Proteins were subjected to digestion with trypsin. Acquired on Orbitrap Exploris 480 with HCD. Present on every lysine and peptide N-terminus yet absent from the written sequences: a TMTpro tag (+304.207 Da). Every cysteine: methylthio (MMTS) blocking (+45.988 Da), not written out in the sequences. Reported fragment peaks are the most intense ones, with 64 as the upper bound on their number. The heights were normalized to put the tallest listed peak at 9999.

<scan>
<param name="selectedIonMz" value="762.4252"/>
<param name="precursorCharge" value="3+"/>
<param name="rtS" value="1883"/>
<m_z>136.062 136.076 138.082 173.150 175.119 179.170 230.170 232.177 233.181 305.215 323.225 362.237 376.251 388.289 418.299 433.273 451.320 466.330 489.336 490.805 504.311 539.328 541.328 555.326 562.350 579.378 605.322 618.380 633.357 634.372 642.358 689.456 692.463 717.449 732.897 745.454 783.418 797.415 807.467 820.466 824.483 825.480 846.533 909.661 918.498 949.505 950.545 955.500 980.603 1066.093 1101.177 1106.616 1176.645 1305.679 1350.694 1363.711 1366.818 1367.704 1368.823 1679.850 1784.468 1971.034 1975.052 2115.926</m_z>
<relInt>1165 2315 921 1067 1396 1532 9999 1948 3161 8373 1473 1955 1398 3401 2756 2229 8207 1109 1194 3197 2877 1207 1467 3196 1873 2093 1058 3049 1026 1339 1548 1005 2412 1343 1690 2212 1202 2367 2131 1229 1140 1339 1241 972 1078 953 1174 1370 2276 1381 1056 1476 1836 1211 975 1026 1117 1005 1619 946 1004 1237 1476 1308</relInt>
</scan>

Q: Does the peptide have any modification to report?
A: Modifications to report: none.

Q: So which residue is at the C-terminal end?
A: Lysine, K.

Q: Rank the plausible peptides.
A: GAKDEPEEELQK
How sure: 99%
Next best: none found

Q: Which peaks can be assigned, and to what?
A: {"305.22": "whole tag", "362.24": "b1", "433.27": "b2", "451.32": "y1", "490.81": "b4++", "555.33": "b5++", "562.35": "y2-NH3", "579.38": "y2", "692.46": "y3", "732.90": "b8++", "797.42": "b9++", "918.50": "y10-NH3++", "950.55": "y5", "980.60": "b4", "1176.65": "y7", "1305.68": "y8"}